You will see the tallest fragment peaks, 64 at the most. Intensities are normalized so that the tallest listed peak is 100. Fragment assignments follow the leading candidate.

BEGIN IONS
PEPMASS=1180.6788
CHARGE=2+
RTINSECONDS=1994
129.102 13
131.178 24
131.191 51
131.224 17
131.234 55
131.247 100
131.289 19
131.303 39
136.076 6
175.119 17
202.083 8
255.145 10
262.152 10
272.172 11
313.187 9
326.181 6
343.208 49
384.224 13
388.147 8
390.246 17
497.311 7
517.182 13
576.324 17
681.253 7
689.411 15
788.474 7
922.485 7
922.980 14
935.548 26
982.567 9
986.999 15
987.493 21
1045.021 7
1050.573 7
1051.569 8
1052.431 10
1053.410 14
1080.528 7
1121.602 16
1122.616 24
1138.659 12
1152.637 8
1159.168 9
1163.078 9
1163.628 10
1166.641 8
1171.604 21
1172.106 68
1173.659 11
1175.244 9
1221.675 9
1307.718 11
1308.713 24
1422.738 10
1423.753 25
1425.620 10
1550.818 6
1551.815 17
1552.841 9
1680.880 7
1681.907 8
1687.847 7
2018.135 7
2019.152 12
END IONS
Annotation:
- y1, 175.119
- y2, 272.172
- y3, 343.208
- y9, 982.567
- y10, 1138.659
- b3, 313.187
- b4, 384.224
- b5, 497.311
- b19, 2018.135
- y2-NH3, 255.145
- y3-NH3, 326.181
- b19 iso1, 2019.152
Candidate: AIQALGAQVQIERGNLIIEAPR
Reliability: strong, 90%
Competing matches: nothing close
Modified residues: none
Precursor error: +4.0 ppm
Explained intensity: 15%
Bond coverage: 8 of 21
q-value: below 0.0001

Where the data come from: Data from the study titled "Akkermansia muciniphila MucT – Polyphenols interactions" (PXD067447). Species of origin: Akkermansia muciniphila ATCC BAA-835. Recorded for this sample: strain: MucT (ATCC BAA-835); material: cells; medium: basal medium; treatment: vehicle control; time: 21 h. Digest: trypsin. Acquisition details: instrument Orbitrap Exploris 480, fragmentation HCD.